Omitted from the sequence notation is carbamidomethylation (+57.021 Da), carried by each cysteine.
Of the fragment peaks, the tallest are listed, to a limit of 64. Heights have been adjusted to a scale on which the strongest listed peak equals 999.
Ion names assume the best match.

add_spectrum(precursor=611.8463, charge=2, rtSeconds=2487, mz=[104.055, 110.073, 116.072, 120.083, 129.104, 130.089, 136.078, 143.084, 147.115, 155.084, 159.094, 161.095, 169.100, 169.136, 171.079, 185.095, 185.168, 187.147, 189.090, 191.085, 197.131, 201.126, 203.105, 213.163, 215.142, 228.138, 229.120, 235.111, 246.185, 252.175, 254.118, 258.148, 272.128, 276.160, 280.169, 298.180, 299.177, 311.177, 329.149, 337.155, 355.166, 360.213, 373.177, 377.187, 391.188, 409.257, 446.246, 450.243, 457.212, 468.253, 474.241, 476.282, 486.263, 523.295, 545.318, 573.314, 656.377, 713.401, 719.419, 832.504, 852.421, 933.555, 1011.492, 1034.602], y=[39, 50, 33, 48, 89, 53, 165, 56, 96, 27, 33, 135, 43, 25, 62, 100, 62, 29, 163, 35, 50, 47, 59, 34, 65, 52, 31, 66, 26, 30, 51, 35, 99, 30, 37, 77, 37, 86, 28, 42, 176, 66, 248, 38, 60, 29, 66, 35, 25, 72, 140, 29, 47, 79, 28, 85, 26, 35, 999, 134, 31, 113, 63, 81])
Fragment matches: 129.104 (y1-H2O); 130.089 (y1-NH3); 136.078 (immonium Y); 147.115 (y1); 161.095 (a2); 169.136 (internal PV-CO); 171.079 (b2-H2O); 185.095 (internal TT-H2O); 187.147 (internal TI-CO); 189.090 (b2); 197.131 (internal PV); 203.105 (internal TT); 215.142 (internal TI); 246.185 (y2); 272.128 (b3-H2O); 311.177 (internal PVN); 360.213 (y6^2); 373.177 (b4-H2O); 377.187 (internal VNY); 391.188 (b4); 474.241 (internal PVNY); 486.263 (b5-H2O); 523.295 (y4); 573.314 (internal PVNYV); 719.419 (y6); 832.504 (y7); 933.555 (y8); 1034.602 (y9)
Potential peptides:
1. TSTTIPVNYVK	near certain
Mods: none
Molecular formula: C55H91N13O18
Calculated mass: 1221.6605 Da
Error: +14.3 ppm
Protein's organism: Brochothrix thermosphacta
Observed mass: 1221.678 Da
Order not fixed by the main ion series: T1-S2, P6-V7, N8-Y9

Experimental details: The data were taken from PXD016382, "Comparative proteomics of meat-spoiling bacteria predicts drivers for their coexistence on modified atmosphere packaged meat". Sample conditions: material: bacterial cells; medium: meat simulation medium; time: exponential growth phase. The digestion used trypsin. Note that the data were acquired on Q Exactive HF-X with HCD fragmentation.